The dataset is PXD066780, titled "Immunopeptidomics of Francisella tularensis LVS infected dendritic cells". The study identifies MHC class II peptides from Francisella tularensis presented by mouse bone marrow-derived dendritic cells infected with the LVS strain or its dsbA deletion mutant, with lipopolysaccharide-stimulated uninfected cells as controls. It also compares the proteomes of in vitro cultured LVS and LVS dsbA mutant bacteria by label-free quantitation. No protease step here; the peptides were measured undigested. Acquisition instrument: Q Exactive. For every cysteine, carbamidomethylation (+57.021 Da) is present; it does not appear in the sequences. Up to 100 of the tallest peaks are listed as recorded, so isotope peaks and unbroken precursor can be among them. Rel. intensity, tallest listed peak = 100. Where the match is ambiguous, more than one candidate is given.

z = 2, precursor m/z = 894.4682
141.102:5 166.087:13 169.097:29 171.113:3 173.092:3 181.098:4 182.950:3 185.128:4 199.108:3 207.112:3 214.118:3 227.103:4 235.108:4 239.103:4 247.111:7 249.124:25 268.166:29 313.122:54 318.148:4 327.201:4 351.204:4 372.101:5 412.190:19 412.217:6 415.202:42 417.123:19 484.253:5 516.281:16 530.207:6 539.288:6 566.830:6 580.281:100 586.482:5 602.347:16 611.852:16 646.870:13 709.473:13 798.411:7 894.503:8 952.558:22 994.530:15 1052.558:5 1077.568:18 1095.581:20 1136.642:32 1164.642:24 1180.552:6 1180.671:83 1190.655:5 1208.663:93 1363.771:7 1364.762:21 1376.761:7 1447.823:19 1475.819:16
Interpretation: TPERLNSPVTIPAVM(+15.99)F (prob. 90%)
PTMs: oxidation on M15
Precursor error: -3.9 ppm
Cleavages seen: 10 of 15
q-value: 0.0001
Ion assignments:
141.102: internal-PA-28
166.087: y1
169.097: internal-PA
171.113: a2
181.098: b2-18
199.108: b2
227.103: internal-PE
247.111: internal-VM(+15.99)
249.124: y2-64
268.166: internal-PAV
313.122: y2
318.148: internal-AVM(+15.99)
412.190: y3
412.217: internal-LNSP
415.202: internal-PAVM(+15.99)
484.253: b4
516.281: y5-64
539.288: b10-18^2+
580.281: y5
798.411: b7
994.530: b9
1077.568: y10
1095.581: b10
1180.671: a11
1190.655: b11-18
1208.663: b11
1376.761: b13
1447.823: a14
1475.819: b14